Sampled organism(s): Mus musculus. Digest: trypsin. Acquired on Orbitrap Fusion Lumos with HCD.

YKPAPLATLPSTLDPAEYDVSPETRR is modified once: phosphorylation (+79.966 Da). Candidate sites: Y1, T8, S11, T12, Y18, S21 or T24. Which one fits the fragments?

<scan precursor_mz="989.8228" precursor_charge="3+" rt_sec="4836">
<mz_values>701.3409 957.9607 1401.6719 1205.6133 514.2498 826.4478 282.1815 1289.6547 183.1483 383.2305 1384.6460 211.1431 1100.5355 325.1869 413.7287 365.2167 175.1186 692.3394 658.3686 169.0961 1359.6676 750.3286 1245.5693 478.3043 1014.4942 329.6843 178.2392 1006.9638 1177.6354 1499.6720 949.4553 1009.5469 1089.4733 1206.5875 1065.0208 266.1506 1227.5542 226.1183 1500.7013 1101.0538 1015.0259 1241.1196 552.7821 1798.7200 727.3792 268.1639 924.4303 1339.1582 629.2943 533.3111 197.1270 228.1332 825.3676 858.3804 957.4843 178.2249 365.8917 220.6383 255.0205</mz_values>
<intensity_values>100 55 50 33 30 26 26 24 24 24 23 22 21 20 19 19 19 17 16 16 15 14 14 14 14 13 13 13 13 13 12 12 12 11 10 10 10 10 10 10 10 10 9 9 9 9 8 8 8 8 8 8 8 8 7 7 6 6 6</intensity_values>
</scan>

Looking at y6 at 825.3676 and y7 at 924.4303, the match is with S21, not with Y18. When tested against y5++ at 329.6843 and y5 at 658.3686, the placement at S21 holds and the placement at T24 does not. With the modification on S21 there is a fit to y12++ at 750.3286, y7 at 924.4303 and y12 at 1499.6720; with it on T12 there is not. The residue carrying it is S21: YKPAPLATLPSTLDPAEYDVS[+79.9663]PETRR.

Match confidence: 98%
Peaks accounted for:
internal PA 169.0961
y1 175.1186
internal PL-CO 183.1483
internal PL 211.1431
internal PAP 266.1506
internal APL 282.1815
y5++ 329.6843
internal PLAT 383.2305
y7-H3PO4++ 413.7287
internal PSTLD 514.2498
y9-H3PO4++ 552.7821
y5 658.3686
y12-H3PO4++ 701.3409
y6-H3PO4 727.3792
y12++ 750.3286
y6 825.3676
y7-H3PO4 826.4478
y7 924.4303
y17-H3PO4++ 957.9607
y17++ 1006.9638
y18-H3PO4++ 1014.4942
y19-H3PO4++ 1065.0208
y20-H3PO4++ 1100.5355
y22-H3PO4++ 1205.6133
y23-H3PO4++ 1241.1196
y24-H3PO4++ 1289.6547
y12-H3PO4 1401.6719
y12 1499.6720